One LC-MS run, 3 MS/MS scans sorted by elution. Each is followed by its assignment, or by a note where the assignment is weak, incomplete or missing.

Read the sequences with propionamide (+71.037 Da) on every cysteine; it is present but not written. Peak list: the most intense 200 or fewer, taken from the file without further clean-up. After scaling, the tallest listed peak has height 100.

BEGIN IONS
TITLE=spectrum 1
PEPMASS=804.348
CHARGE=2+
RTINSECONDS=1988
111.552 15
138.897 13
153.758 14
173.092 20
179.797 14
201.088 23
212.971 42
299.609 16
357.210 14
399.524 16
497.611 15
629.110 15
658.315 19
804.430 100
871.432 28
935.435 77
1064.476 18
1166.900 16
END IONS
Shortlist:
1. AEEDVEPECIM[Oxidation]QK (confidence 0.90)
Calculated monoisotopic mass: 1606.6855 Da | From protein: Drebrin-like protein (DBNL, A6H7G2) | Order not fixed by the main ion series: A1-E2, E3-V5, P7-K13
Ions assigned: a2 (173.092), b2 (201.088), y7-CH4SO (871.432), y7 (935.435), y8 (1064.476)

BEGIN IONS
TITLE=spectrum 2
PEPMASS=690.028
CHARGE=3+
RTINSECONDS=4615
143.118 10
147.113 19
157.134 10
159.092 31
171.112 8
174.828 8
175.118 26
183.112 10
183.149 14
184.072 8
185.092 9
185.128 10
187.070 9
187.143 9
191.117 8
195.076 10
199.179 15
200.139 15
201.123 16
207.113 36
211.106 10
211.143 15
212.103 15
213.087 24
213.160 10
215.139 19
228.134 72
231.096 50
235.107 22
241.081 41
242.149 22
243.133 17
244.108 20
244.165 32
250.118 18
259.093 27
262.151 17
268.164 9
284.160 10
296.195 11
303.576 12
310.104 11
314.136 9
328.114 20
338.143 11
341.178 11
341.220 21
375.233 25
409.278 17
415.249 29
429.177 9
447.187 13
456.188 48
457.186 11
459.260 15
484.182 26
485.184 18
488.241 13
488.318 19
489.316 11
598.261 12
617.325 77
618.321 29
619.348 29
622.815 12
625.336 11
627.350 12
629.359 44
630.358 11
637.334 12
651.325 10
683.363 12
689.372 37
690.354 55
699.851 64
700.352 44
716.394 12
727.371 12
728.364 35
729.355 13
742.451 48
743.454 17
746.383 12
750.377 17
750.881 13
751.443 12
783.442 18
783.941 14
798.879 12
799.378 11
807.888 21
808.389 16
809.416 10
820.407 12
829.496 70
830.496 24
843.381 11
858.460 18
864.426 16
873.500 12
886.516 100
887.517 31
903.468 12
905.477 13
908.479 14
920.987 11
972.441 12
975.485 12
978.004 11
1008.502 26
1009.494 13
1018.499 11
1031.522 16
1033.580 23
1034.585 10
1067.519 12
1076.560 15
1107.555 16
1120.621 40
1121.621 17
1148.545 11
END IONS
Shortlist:
1. INLIDTPGHVDFTLEVER (confidence 0.50)
2. INIIDTPGHVDFTIEVER (confidence 0.50)
The I/L forms fit the peaks equally well.
Ions assigned for the leading candidate: y1 (175.118), a2 (200.139), b2-NH3 (211.106), b2 (228.134), b3 (341.220), y10++ (622.815), y5-H2O (627.350), y11++ (651.325), y12++ (699.851), y12++ iso1 (700.352), y13++ (750.377), y13++ iso1 (750.881), y14-H2O++ (798.879), y14-H2O++ iso1 (799.378), y14++ (807.888), y14++ iso1 (808.389), y15++ (864.426), y16++ (920.987), y17++ (978.004), y8 (1008.502), y9 (1107.555)
Likely interfering peptide: EESFGPIMIISR [z=2] - b2 (259.093), y2 (262.151), y3 (375.233), y4 (488.318), y7 (829.496), y8 (886.516), y9 (1033.580), y10 (1120.621)

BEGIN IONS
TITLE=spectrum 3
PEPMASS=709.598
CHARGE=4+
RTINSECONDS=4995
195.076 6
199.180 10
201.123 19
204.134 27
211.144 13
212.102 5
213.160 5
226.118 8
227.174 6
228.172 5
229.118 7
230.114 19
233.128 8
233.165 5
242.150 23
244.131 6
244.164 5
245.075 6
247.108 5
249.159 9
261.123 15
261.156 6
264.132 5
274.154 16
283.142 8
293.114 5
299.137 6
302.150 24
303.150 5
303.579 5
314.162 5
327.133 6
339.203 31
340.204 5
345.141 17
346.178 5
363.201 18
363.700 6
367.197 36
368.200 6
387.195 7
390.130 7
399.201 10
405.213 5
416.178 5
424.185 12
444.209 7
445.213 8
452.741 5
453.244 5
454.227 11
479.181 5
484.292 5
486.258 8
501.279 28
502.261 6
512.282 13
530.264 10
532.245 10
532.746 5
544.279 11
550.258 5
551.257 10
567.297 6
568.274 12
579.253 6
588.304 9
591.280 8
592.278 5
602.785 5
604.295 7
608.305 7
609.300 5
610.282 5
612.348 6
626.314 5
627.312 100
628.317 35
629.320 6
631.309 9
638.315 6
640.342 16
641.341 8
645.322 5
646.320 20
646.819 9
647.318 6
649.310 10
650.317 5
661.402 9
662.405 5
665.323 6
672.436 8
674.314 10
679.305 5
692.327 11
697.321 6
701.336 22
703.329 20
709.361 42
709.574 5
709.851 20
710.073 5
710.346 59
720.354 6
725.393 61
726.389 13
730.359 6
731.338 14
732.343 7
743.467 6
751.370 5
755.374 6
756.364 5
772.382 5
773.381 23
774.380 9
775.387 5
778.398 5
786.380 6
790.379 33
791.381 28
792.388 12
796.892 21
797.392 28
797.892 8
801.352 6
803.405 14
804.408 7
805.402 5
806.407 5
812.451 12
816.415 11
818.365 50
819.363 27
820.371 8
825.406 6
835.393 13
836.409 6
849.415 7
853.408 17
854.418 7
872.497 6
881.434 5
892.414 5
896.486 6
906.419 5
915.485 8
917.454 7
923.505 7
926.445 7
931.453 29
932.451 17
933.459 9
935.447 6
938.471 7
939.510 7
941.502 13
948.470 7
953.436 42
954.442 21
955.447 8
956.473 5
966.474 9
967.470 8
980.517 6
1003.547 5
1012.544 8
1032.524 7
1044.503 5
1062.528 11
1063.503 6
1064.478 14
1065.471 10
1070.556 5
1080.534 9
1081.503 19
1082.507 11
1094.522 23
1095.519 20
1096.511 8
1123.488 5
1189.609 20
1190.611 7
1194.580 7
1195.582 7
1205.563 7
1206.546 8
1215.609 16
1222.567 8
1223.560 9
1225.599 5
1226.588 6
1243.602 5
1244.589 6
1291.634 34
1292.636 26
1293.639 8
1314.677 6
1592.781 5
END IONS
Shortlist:
1. VGSIEYFGLGGYPGFPLQYYPYYGK (confidence 0.99)
Calculated monoisotopic mass: 2834.3632 Da | From protein: Sodium/potassium-transporting ATPase subunit beta (ATP1B1, G3MWR4) | Order not fixed by the main ion series: V1-S3, I4-E5, Y6-G8, P13-F15, G24-K25
Ions assigned: y2 (204.134), b3-H2O (226.118), b3 (244.131), internal PGF (302.150), internal PGF iso1 (303.150), y5++ (314.162), b4-H2O (339.203), b4-H2O iso1 (340.204), y3 (367.197), y3 iso1 (368.200), internal PGFP (399.201), internal LQY (405.213), internal YYP (424.185), b5 (486.258), internal PLQY (502.261), y4 (530.264), y5-NH3 (610.282), y5 (627.312), y5 iso1 (628.317), y5 iso2 (629.320), b6-H2O (631.309), internal PGFPLQ (640.342), internal PGFPLQ iso1 (641.341), y10++ (646.320), y10++ iso1 (646.819), y10++ iso2 (647.318), y6 (790.379), y6 iso1 (791.381), y6 iso2 (792.388), y13++ (796.892), y13++ iso1 (797.392), y13++ iso2 (797.892), b8-H2O (835.393), b8 (853.408), b8 iso1 (854.418), y16++ (935.447), y7 (953.436), y7 iso1 (954.442), y7 iso2 (955.447), b11-H2O (1062.528), y8-NH3 (1064.478), b11 (1080.534), y8 (1081.503), y8 iso1 (1082.507), y9 (1194.580), y9 iso1 (1195.582), a12 (1215.609), b12 (1243.602), y10 (1291.634), y10 iso1 (1292.636), y10 iso2 (1293.639), y13 (1592.781)
Likely interfering peptide: TQDVFTVIQYISYNSYGK [z=3] - b2 (230.114), b3 (345.141), b4 (444.209), y4 (454.227), y5 (568.274), b5 (591.280), b6 (692.327), y6 (731.338), y7 (818.365), y8 (931.453), y10 (1222.567)

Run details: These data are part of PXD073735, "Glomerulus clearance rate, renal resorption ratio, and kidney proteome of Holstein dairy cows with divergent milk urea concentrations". The specimen is from Bos taurus. Digestion protease: trypsin. MS/MS acquired on Q Exactive HF.